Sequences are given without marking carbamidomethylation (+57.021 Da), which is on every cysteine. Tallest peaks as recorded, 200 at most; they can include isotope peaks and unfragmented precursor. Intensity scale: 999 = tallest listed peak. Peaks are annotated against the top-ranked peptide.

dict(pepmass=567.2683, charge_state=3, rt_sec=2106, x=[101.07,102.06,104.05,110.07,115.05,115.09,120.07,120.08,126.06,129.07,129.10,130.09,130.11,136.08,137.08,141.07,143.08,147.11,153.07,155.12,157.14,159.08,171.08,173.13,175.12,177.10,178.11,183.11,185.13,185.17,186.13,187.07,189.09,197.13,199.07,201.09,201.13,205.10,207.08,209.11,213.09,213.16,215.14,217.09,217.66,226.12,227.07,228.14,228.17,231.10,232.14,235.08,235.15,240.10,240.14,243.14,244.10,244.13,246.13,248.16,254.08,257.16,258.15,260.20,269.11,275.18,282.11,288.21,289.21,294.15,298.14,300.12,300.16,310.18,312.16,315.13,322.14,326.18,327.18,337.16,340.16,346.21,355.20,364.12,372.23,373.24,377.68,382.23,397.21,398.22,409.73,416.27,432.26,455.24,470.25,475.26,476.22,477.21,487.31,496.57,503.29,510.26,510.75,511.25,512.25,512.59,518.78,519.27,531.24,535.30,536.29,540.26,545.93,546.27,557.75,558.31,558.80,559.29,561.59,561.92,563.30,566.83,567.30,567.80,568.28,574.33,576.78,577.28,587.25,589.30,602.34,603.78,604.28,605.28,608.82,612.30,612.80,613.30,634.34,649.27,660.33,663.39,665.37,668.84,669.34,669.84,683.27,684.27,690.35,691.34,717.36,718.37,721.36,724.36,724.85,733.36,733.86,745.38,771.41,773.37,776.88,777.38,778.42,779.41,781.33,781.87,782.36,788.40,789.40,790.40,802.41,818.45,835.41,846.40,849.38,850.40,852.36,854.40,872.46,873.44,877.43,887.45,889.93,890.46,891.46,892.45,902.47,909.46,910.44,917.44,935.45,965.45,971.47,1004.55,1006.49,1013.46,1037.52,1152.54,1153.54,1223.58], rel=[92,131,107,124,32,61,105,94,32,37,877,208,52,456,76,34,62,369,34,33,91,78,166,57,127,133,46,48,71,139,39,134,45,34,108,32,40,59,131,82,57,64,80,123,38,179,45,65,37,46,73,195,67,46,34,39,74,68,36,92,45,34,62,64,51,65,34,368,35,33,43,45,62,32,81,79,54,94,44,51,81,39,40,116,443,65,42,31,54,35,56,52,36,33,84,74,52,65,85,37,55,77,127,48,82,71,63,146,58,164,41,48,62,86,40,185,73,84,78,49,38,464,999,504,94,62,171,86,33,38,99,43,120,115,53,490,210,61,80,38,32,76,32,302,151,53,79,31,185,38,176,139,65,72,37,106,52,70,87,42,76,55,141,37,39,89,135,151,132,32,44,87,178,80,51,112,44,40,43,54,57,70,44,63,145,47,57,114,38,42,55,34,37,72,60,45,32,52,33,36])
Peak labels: 129.10 y1-H2O, 612.30 y10²⁺, 136.08 Imm-Y, 372.23 y3, 147.11 y1, 668.84 y11²⁺, 612.80 y10²⁺ iso1, 130.09 y1-NH3, 235.08 b2, 576.78 y9²⁺, 171.08 b2-CH4SO, 535.30 y4, 669.34 y11²⁺ iso1, 519.27 y8²⁺, 891.46 y7-H2O, 778.42 y6, 102.06 Imm-E, 207.08 a2, 510.75 y8-NH3²⁺, 364.12 b3, 909.46 y7, 850.40 parent²⁺, 104.05 Imm-M, 733.36 y12²⁺, 101.07 Imm-Q, 546.27 parent-CH4SO³⁺ iso1, 577.28 y9²⁺ iso1, 315.13 internal ADQ, 561.59 parent-NH3³⁺, 510.26 y8-H2O²⁺, 663.39 y5, 137.08 Imm-Y iso1, 776.88 y13²⁺, 724.36 y12-H2O²⁺, 275.18 y2, 545.93 parent-CH4SO³⁺, 258.15 y2-NH3, 300.16 internal LAD, 613.30 y10²⁺ iso2, 777.38 y13²⁺ iso1, 130.11 y1-H2O iso1, 733.86 y12²⁺ iso1, 561.92 parent-NH3³⁺ iso1, 511.25 y8-NH3²⁺ iso1, 300.12 b3-CH4SO, 603.78 y10-NH3²⁺, 355.20 y3-NH3, 257.16 y2-H2O, 455.24 y7²⁺, 660.33 y11-NH3²⁺, 1037.52 y8
Call: M(ox)SELADQMDKYPQK (confidence 99%)
PTMs: oxidation on M1; Calculated mass: 1698.7593 Da; Explained intensity: 38%; Neutral mass: 1698.783 Da; Residues the ladder does not order: none
Another precursor seems to contribute: ETLAIQEDGR, 2+, precursor 566.29. Ions: 175.12 y1, 231.10 b2, 232.14 y2, 476.22 y4, 604.28 y5, 717.36 y6, 788.40 y7

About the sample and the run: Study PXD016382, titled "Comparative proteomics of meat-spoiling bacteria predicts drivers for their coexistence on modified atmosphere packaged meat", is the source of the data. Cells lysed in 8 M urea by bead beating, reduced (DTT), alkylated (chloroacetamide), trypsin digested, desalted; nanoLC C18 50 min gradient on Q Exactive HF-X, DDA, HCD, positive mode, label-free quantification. Sample conditions: material: bacterial cells; medium: meat simulation medium; time: exponential growth phase. The proteins were cleaved with trypsin. Fragment spectra were generated by HCD and measured on Q Exactive HF-X.